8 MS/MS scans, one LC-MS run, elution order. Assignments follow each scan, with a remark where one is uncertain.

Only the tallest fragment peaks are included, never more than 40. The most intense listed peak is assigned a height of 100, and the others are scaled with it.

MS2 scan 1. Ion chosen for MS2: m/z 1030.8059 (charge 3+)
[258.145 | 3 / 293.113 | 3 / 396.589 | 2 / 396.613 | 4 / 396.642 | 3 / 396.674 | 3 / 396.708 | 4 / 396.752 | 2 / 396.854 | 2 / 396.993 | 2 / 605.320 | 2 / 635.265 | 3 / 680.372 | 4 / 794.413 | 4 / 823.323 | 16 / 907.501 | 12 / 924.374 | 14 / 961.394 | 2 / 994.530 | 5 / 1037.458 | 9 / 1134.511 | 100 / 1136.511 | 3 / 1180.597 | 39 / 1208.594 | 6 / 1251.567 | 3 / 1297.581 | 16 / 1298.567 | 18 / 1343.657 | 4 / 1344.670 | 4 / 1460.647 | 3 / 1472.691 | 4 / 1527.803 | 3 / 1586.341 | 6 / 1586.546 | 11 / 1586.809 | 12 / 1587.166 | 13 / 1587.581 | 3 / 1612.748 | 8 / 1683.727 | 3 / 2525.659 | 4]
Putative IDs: {"[Carbamidomethyl]-ISTALHNLSGEYEGTYYPLTGMSEEDR": "leaning, 65%"}
Observed mass: 3089.396 Da
Annotation:
[258.145 | 3 "b2" / 293.113 | 3 "internal EY" / 396.589 | 2 "?" / 396.613 | 4 "?" / 396.642 | 3 "?" / 396.674 | 3 "?" / 396.708 | 4 "?" / 396.752 | 2 "?" / 396.854 | 2 "?" / 396.993 | 2 "?" / 605.320 | 2 "?" / 635.265 | 3 "y5" / 680.372 | 4 "b6" / 794.413 | 4 "b7" / 823.323 | 16 "y7" / 907.501 | 12 "b8" / 924.374 | 14 "y8" / 961.394 | 2 "?" / 994.530 | 5 "b9" / 1037.458 | 9 "y9" / 1134.511 | 100 "y10" / 1136.511 | 3 "?" / 1180.597 | 39 "b11" / 1208.594 | 6 "?" / 1251.567 | 3 "?" / 1297.581 | 16 "y11" / 1298.567 | 18 "?" / 1343.657 | 4 "b12" / 1344.670 | 4 "b12 isotope" / 1460.647 | 3 "y12" / 1472.691 | 4 "b13" / 1527.803 | 3 "?" / 1586.341 | 6 "?" / 1586.546 | 11 "?" / 1586.809 | 12 "?" / 1587.166 | 13 "?" / 1587.581 | 3 "?" / 1612.748 | 8 "b15-H2O" / 1683.727 | 3 "?" / 2525.659 | 4 "?"]

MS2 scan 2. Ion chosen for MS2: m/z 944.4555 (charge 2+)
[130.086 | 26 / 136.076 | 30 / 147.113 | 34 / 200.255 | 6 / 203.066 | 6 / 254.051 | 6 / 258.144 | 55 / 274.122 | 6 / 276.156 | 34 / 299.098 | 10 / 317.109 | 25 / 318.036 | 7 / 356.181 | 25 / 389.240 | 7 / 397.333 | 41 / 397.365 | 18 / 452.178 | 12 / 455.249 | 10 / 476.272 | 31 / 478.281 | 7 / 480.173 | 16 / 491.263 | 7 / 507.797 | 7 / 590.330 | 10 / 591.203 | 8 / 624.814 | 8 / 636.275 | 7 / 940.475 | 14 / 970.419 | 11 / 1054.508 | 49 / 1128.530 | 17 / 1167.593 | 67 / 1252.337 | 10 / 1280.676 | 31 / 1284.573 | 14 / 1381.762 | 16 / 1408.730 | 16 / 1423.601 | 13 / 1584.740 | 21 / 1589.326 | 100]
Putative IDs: unassigned
Observed mass: 1886.896 Da

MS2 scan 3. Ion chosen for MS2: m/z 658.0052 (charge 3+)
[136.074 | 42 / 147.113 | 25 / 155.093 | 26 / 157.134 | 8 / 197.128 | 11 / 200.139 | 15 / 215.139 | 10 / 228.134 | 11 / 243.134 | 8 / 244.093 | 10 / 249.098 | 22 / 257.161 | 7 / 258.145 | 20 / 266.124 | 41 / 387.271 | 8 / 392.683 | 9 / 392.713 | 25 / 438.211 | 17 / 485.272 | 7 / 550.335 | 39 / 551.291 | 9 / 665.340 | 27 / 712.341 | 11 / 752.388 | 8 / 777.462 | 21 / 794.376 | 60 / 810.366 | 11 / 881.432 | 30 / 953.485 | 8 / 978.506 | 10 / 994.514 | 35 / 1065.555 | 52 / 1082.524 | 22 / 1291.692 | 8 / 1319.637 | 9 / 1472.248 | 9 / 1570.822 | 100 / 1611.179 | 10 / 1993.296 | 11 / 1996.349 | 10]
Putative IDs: {"HQTALNELALEVENLQK plus a sodium ion in place of a proton (+21.982 Da), site not determined": "fairly confident, 90%"}
Observed mass: 1970.994 Da
Annotation:
[136.074 | 42 "?" / 147.113 | 25 "y1" / 155.093 | 26 "?" / 157.134 | 8 "?" / 197.128 | 11 "?" / 200.139 | 15 "internal LN-CO" / 215.139 | 10 "internal EL-CO" / 228.134 | 11 "internal LN" / 243.134 | 8 "internal EL" / 244.093 | 10 "internal NE" / 249.098 | 22 "b2-NH3" / 257.161 | 7 "y2-H2O" / 258.145 | 20 "y2-NH3" / 266.124 | 41 "b2" / 387.271 | 8 "?" / 392.683 | 9 "?" / 392.713 | 25 "?" / 438.211 | 17 "b4" / 485.272 | 7 "y4-NH3" / 550.335 | 39 "?" / 551.291 | 9 "b5" / 665.340 | 27 "b6" / 712.341 | 11 "?" / 752.388 | 8 "y6" / 777.462 | 21 "?" / 794.376 | 60 "b7" / 810.366 | 11 "?" / 881.432 | 30 "y7" / 953.485 | 8 "?" / 978.506 | 10 "b9" / 994.514 | 35 "y8" / 1065.555 | 52 "y9" / 1082.524 | 22 "?" / 1291.692 | 8 "?" / 1319.637 | 9 "?" / 1472.248 | 9 "?" / 1570.822 | 100 "?" / 1611.179 | 10 "?" / 1993.296 | 11 "?" / 1996.349 | 10 "?"]

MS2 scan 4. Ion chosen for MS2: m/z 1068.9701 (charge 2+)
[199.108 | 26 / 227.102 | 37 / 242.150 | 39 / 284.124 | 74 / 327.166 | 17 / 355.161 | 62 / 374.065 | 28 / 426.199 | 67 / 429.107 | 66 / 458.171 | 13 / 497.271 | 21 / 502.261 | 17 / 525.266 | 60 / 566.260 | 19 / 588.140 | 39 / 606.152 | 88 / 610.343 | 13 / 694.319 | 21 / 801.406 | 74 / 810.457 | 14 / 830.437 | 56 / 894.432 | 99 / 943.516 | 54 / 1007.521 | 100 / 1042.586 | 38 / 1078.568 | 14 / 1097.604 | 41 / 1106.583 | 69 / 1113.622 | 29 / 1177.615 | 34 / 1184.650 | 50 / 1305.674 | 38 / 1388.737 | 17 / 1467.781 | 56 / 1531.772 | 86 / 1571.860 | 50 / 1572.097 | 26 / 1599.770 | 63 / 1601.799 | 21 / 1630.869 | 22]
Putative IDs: {"C[Pyro-carbamidomethyl]DDMTPEGAAVISLQM[Oxidation]GTNK": "tentative, 40%"}
Observed mass: 2135.926 Da
Annotation:
[199.108 | 26 "?" / 227.102 | 37 "?" / 242.150 | 39 "internal AAV" / 284.124 | 74 "internal PEG" / 327.166 | 17 "?" / 355.161 | 62 "internal PEGA" / 374.065 | 28 "b3" / 426.199 | 67 "internal PEGAA" / 429.107 | 66 "?" / 458.171 | 13 "?" / 497.271 | 21 "?" / 502.261 | 17 "y5-CH4SO" / 525.266 | 60 "internal PEGAAV" / 566.260 | 19 "y5" / 588.140 | 39 "b5-H2O" / 606.152 | 88 "b5" / 610.343 | 13 "?" / 694.319 | 21 "y6" / 801.406 | 74 "?" / 810.457 | 14 "?" / 830.437 | 56 "y8-CH4SO" / 894.432 | 99 "y8" / 943.516 | 54 "y9-CH4SO" / 1007.521 | 100 "y9" / 1042.586 | 38 "y10-CH4SO" / 1078.568 | 14 "?" / 1097.604 | 41 "?" / 1106.583 | 69 "y10" / 1113.622 | 29 "y11-CH4SO" / 1177.615 | 34 "y11" / 1184.650 | 50 "?" / 1305.674 | 38 "y13" / 1388.737 | 17 "?" / 1467.781 | 56 "y15-CH4SO" / 1531.772 | 86 "y15" / 1571.860 | 50 "?" / 1572.097 | 26 "?" / 1599.770 | 63 "?" / 1601.799 | 21 "?" / 1630.869 | 22 "?"]

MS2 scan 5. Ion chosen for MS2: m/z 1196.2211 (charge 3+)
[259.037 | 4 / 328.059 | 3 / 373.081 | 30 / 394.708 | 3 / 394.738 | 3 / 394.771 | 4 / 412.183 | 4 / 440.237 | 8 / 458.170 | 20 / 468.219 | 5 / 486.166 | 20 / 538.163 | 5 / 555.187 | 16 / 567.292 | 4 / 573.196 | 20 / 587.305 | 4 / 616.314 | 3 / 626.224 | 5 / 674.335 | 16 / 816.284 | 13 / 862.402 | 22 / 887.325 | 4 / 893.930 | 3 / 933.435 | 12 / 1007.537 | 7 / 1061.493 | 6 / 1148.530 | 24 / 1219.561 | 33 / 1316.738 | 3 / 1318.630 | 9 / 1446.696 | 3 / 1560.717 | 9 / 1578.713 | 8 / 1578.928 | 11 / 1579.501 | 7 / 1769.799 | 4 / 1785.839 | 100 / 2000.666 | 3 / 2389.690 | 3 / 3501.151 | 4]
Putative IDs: {"C[Pyro-carbamidomethyl]DNLSADGASVIGLQM[Oxidation]GLPQNQVASQAGMSFGAHR": "leaning, 70%"}
Observed mass: 3585.641 Da
Annotation:
[259.037 | 4 "b2" / 328.059 | 3 "?" / 373.081 | 30 "b3" / 394.708 | 3 "?" / 394.738 | 3 "?" / 394.771 | 4 "?" / 412.183 | 4 "?" / 440.237 | 8 "y4" / 458.170 | 20 "a4" / 468.219 | 5 "internal PQNQ" / 486.166 | 20 "b4" / 538.163 | 5 "?" / 555.187 | 16 "b5-H2O" / 567.292 | 4 "internal PQNQV" / 573.196 | 20 "b5" / 587.305 | 4 "y5" / 616.314 | 3 "?" / 626.224 | 5 "b6-H2O" / 674.335 | 16 "y6" / 816.284 | 13 "b8" / 862.402 | 22 "y8" / 887.325 | 4 "b9" / 893.930 | 3 "?" / 933.435 | 12 "y9" / 1007.537 | 7 "?" / 1061.493 | 6 "y10" / 1148.530 | 24 "y11" / 1219.561 | 33 "y12" / 1316.738 | 3 "?" / 1318.630 | 9 "y13" / 1446.696 | 3 "y14" / 1560.717 | 9 "y15" / 1578.713 | 8 "?" / 1578.928 | 11 "?" / 1579.501 | 7 "?" / 1769.799 | 4 "?" / 1785.839 | 100 "y17" / 2000.666 | 3 "?" / 2389.690 | 3 "?" / 3501.151 | 4 "?"]

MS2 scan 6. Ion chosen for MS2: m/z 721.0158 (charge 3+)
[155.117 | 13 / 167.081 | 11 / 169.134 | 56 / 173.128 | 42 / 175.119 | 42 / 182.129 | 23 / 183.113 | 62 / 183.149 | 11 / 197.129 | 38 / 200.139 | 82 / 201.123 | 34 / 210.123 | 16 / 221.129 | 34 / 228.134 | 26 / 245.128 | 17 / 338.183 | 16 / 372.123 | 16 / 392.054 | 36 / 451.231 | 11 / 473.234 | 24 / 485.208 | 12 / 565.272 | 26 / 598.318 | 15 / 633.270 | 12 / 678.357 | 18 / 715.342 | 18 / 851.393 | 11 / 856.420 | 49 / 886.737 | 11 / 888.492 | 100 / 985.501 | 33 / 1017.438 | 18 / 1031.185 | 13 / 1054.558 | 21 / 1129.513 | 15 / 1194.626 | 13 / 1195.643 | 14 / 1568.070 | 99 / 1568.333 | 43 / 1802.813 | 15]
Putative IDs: {"TVVC[Carbamidomethyl]PFIDVIDADTFEYR at M+1": "leaning, 80%"}
Observed mass: 2160.026 Da (M+1 peak)
Annotation:
[155.117 | 13 "?" / 167.081 | 11 "?" / 169.134 | 56 "?" / 173.128 | 42 "a2" / 175.119 | 42 "y1" / 182.129 | 23 "?" / 183.113 | 62 "b2-H2O" / 183.149 | 11 "?" / 197.129 | 38 "?" / 200.139 | 82 "?" / 201.123 | 34 "b2" / 210.123 | 16 "?" / 221.129 | 34 "?" / 228.134 | 26 "?" / 245.128 | 17 "?" / 338.183 | 16 "y2" / 372.123 | 16 "?" / 392.054 | 36 "?" / 451.231 | 11 "?" / 473.234 | 24 "?" / 485.208 | 12 "?" / 565.272 | 26 "?" / 598.318 | 15 "?" / 633.270 | 12 "?" / 678.357 | 18 "?" / 715.342 | 18 "y5" / 851.393 | 11 "?" / 856.420 | 49 "?" / 886.737 | 11 "?" / 888.492 | 100 "?" / 985.501 | 33 "?" / 1017.438 | 18 "?" / 1031.185 | 13 "?" / 1054.558 | 21 "?" / 1129.513 | 15 "y9" / 1194.626 | 13 "?" / 1195.643 | 14 "?" / 1568.070 | 99 "?" / 1568.333 | 43 "?" / 1802.813 | 15 "?"]

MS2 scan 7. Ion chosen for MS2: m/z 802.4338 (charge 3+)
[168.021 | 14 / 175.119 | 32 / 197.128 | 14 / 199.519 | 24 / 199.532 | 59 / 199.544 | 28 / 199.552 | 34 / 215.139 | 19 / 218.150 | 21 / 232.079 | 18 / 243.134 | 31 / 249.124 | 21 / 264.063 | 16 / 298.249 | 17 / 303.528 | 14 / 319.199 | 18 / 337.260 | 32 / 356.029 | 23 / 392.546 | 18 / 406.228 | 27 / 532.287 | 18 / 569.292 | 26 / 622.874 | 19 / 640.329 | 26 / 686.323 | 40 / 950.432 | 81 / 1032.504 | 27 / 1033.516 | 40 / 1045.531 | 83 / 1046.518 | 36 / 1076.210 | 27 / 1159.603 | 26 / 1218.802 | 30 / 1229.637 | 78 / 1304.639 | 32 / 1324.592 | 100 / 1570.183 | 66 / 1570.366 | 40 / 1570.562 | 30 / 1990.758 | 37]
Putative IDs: {"ATIKNTFSQAIALYELAYSTAK at M+1": "fairly confident, 85%"}
Chemical formula: C110H174N26O34 | Bond coverage: 6 of 21 | Observed mass: 2404.280 Da (M+1 peak)
Annotation:
[168.021 | 14 "?" / 175.119 | 32 "?" / 197.128 | 14 "?" / 199.519 | 24 "?" / 199.532 | 59 "?" / 199.544 | 28 "?" / 199.552 | 34 "?" / 215.139 | 19 "?" / 218.150 | 21 "y2" / 232.079 | 18 "?" / 243.134 | 31 "?" / 249.124 | 21 "?" / 264.063 | 16 "?" / 298.249 | 17 "?" / 303.528 | 14 "?" / 319.199 | 18 "y3" / 337.260 | 32 "?" / 356.029 | 23 "?" / 392.546 | 18 "?" / 406.228 | 27 "y4" / 532.287 | 18 "?" / 569.292 | 26 "y5" / 622.874 | 19 "?" / 640.329 | 26 "y6" / 686.323 | 40 "?" / 950.432 | 81 "?" / 1032.504 | 27 "?" / 1033.516 | 40 "?" / 1045.531 | 83 "?" / 1046.518 | 36 "?" / 1076.210 | 27 "?" / 1159.603 | 26 "?" / 1218.802 | 30 "?" / 1229.637 | 78 "y11" / 1304.639 | 32 "?" / 1324.592 | 100 "?" / 1570.183 | 66 "?" / 1570.366 | 40 "?" / 1570.562 | 30 "?" / 1990.758 | 37 "?"]

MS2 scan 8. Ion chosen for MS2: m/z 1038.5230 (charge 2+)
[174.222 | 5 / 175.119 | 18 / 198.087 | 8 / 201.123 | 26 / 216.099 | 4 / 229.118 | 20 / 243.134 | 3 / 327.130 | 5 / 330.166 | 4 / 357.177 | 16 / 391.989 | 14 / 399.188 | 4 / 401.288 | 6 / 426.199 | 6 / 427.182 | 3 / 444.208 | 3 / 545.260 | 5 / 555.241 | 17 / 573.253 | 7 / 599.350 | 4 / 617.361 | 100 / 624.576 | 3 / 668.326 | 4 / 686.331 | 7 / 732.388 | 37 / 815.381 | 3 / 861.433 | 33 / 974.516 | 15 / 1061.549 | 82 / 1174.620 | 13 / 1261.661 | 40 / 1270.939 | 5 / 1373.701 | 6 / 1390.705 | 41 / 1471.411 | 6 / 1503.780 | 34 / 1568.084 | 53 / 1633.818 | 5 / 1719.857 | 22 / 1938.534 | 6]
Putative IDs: {"DLQSEIESLSLEN[Deamidated]SELIR": "confident, 99%"}
Chemical formula: C87H146N22O36 | Bond coverage: 14 of 17 | Observed mass: 2075.031 Da
Annotation:
[174.222 | 5 "?" / 175.119 | 18 "y1" / 198.087 | 8 "internal QS-H2O" / 201.123 | 26 "a2" / 216.099 | 4 "internal QS" / 229.118 | 20 "b2" / 243.134 | 3 "internal EI" / 327.130 | 5 "?" / 330.166 | 4 "internal SEI" / 357.177 | 16 "b3" / 391.989 | 14 "?" / 399.188 | 4 "?" / 401.288 | 6 "y3" / 426.199 | 6 "b4-H2O" / 427.182 | 3 "b4-NH3" / 444.208 | 3 "b4" / 545.260 | 5 "a5" / 555.241 | 17 "b5-H2O" / 573.253 | 7 "b5" / 599.350 | 4 "y5-H2O" / 617.361 | 100 "y5" / 624.576 | 3 "?" / 668.326 | 4 "b6-H2O" / 686.331 | 7 "b6" / 732.388 | 37 "y6" / 815.381 | 3 "b7" / 861.433 | 33 "y7" / 974.516 | 15 "y8" / 1061.549 | 82 "y9" / 1174.620 | 13 "y10" / 1261.661 | 40 "y11" / 1270.939 | 5 "?" / 1373.701 | 6 "?" / 1390.705 | 41 "y12" / 1471.411 | 6 "?" / 1503.780 | 34 "y13" / 1568.084 | 53 "?" / 1633.818 | 5 "?" / 1719.857 | 22 "y15" / 1938.534 | 6 "?"]

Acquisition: The specimen is from Schistosoma mansoni. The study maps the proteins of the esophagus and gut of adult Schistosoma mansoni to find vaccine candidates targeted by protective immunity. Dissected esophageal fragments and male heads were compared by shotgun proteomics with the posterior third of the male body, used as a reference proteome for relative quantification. Recorded for this sample: material: esophageal fragment; time: adult, 45 days after mouse infection. The proteins had been digested by trypsin.